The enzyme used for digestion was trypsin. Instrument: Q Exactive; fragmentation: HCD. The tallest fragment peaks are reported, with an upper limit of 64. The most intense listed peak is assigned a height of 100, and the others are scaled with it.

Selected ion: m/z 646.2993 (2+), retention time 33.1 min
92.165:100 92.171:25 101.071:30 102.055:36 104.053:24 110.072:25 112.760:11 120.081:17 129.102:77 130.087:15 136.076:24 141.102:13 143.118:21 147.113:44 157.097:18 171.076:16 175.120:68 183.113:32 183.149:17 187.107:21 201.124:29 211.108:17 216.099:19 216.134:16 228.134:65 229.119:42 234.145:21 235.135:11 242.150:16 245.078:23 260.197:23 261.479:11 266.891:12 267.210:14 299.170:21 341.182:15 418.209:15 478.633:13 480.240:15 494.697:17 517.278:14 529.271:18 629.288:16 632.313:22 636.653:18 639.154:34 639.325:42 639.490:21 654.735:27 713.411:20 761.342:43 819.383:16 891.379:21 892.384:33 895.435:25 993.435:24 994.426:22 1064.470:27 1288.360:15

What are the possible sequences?
INATMEDVNER (99%)

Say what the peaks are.
175.120 is y1 | 418.209 is y3 | 517.278 is y4 | 761.342 is y6 | 892.384 is y7 | 993.435 is y8 | 1064.470 is y9 | 228.134 is b2 | 299.170 is b3 | 211.108 is b2-NH3 | 102.055 is imm. E | 104.053 is imm. M

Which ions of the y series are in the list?
y1, y3, y4, y6, y7, y8 and y9.

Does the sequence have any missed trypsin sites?
No missed sites.

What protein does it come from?
Ubiquitin conjugation factor E4 B (Ube4b, Q9ES00), residues 598 to 608 (shared; other genes: 1).

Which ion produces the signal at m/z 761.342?
m/z 761.342 = y6; the last 6 residues (EDVNER), charge 1+.